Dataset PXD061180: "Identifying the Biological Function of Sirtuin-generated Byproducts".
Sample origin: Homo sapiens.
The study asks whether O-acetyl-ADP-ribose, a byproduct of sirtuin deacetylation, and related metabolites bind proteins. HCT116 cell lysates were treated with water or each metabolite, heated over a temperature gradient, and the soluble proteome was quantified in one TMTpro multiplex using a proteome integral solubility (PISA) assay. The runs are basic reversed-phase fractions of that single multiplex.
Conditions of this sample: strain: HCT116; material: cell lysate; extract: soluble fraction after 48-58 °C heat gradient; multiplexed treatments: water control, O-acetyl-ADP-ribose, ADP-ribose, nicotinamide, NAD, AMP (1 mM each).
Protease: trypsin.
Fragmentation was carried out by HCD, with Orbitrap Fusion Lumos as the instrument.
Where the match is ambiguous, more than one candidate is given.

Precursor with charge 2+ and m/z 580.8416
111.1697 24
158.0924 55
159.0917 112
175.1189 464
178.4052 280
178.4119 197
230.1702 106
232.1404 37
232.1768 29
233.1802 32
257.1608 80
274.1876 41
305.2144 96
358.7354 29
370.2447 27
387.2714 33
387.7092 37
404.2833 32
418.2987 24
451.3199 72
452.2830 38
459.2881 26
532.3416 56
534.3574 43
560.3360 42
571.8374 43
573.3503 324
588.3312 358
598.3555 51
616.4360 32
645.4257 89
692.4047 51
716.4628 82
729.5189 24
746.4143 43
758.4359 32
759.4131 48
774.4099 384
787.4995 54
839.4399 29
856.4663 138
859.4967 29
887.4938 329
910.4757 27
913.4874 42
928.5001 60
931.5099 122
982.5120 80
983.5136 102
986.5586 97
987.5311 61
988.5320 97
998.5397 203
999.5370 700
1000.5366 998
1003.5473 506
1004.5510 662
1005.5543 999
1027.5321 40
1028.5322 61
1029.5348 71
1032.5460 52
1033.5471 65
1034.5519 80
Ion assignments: 175.1189 y1 +R; 274.1876 y2 +V; 387.2714 y3 +L; 573.3503 y4 +W; 759.4131 y6 +GE; 459.2881 b2 +(tmtpro)-PG; 588.3312 b3 +E; 774.4099 b4 +W; 887.4938 b5 +L; 986.5586 b6 +V; 158.0924 y1-NH3; 257.1608 y2-NH3; 370.2447 y3-NH3; 560.3360 a3; 746.4143 a4; 859.4967 a5; 571.8374 precursor-H2O^2; 159.0917 imm. W; 305.2144 tag ion
Proposed peptides:
#1 (tmtpro)-PGEWLVR: 99%
Calculated monoisotopic mass: 1159.6674 Da | Precursor mass error: +1.0 ppm | Backbone bonds with an ion: 6 of 6 | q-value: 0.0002 | From protein: Protein HTATIP2 (HTATIP2, Q9BUP3) | Organism: Homo sapiens | Observed mass: 1159.669 Da